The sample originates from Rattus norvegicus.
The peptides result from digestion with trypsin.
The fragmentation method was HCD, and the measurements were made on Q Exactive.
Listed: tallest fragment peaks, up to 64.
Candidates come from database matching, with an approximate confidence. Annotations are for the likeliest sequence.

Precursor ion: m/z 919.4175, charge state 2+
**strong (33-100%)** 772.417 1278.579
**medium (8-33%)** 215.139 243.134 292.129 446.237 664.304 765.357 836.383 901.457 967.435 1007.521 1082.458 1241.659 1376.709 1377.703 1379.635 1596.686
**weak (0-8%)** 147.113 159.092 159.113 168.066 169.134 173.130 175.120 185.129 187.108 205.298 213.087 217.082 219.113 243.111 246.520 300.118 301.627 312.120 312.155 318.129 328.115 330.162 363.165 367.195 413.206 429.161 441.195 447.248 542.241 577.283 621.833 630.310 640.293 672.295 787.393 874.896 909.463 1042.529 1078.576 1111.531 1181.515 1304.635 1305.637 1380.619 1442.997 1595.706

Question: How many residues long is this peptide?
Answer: Residues: 17.

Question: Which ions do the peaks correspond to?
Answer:
- y1, 175.120
- a2, 215.139
- internal-ES, 217.082
- b2, 243.134
- internal-SET-18, 300.118
- b3-18, 312.155
- internal-SET, 318.129
- b3, 330.162
- internal-TPVD, 413.206
- b4-18, 441.195
- y4, 446.237
- b5-18, 542.241
- y5, 577.283
- y6, 664.304
- y7, 765.357
- y8, 836.383
- y9, 967.435
- y10, 1082.458
- y11, 1181.515
- y12, 1278.579
- y13, 1379.635
- y15, 1595.706

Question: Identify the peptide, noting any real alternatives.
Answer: IESETPVDMATSMPSSR - 99%

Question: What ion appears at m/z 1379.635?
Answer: The ion y13 accounts for m/z 1379.635: the last 13 residues (TPVDMATSMPSSR), charge 1+.

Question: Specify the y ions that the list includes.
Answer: y1, y4, y5, y6, y7, y8, y9, y10, y11, y12, y13 and y15.